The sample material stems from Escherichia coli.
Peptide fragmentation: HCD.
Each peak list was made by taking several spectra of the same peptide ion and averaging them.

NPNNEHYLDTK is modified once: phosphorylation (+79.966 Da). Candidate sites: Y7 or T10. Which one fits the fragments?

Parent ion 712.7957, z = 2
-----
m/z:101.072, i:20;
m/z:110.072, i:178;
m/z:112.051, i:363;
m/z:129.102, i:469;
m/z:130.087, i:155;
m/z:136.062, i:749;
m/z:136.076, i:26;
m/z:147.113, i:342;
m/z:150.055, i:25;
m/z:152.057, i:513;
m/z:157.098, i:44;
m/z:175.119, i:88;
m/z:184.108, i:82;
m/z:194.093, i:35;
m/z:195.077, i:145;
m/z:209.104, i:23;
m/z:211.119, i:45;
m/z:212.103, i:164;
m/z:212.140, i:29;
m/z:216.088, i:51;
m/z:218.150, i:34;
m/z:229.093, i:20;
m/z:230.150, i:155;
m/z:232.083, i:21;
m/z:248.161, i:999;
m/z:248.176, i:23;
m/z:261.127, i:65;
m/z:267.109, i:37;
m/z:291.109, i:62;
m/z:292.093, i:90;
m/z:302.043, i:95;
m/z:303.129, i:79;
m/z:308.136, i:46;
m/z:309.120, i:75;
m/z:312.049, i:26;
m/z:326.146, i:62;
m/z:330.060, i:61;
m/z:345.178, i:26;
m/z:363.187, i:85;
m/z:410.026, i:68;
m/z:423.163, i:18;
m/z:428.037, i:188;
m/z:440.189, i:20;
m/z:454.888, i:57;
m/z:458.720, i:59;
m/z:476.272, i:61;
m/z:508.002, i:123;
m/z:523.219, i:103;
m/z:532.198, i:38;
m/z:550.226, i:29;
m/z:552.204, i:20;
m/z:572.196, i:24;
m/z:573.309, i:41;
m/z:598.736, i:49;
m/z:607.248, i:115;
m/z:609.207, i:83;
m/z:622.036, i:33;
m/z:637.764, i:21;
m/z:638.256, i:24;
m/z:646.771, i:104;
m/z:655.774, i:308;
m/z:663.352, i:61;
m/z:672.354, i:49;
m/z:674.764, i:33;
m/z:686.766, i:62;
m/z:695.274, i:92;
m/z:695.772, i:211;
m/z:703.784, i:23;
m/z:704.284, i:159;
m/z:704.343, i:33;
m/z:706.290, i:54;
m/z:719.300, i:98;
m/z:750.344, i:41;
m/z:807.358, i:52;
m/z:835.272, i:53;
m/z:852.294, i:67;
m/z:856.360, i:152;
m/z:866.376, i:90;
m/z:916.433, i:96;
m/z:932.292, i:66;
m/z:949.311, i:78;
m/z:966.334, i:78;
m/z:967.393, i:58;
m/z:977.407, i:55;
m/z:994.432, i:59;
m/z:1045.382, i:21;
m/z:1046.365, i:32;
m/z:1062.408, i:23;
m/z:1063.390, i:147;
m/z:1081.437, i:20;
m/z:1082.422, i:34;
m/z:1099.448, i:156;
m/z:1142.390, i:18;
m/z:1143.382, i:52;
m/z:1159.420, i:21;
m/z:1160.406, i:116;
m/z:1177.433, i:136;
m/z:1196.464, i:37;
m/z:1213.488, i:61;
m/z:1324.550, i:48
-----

NPNNEHY[Phospho]LDTK, modified at Y7. Fits Y7, not T10: y(2) at 248.161, y(3) at 363.187 and b(9) at 1177.433.

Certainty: confident, 99%
Assignments: 147.113 = y(1), 248.161 = y(2), 363.187 = y(3), 476.272 = y(4), 719.300 = y(5), 856.360 = y(6), 1099.448 = y(8), 550.226 = y(8)^2, 1213.488 = y(9), 607.248 = y(9)^2, 655.774 = y(10)^2, 212.103 = b(2), 326.146 = b(3), 440.189 = b(4), 706.290 = b(6), 1062.408 = b(8), 1177.433 = b(9), 129.102 = y(1)-H2O, 130.087 = y(1)-NH3, 230.150 = y(2)-H2O, 345.178 = y(3)-H2O, 967.393 = y(7)-H2O, 1081.437 = y(8)-H2O, 1082.422 = y(8)-NH3, 1196.464 = y(9)-NH3, 598.736 = y(9)-NH3^2, 646.771 = y(10)-H2O^2, 194.093 = b(2)-H2O, 195.077 = b(2)-NH3, 308.136 = b(3)-H2O, 309.120 = b(3)-NH3, 423.163 = b(4)-NH3, 552.204 = b(5)-NH3, 932.292 = b(7)-NH3, 1045.382 = b(8)-NH3, 1159.420 = b(9)-H2O, 1160.406 = b(9)-NH3, 184.108 = a(2), 703.784 = prec-H2O^2, 704.284 = prec-NH3^2, 229.093 = int NN, 267.109 = int EH, 609.207 = int HY[Phospho]LD, 835.272 = int PNNEHY[Phospho], 110.072 = imm. H, 136.076 = imm. Y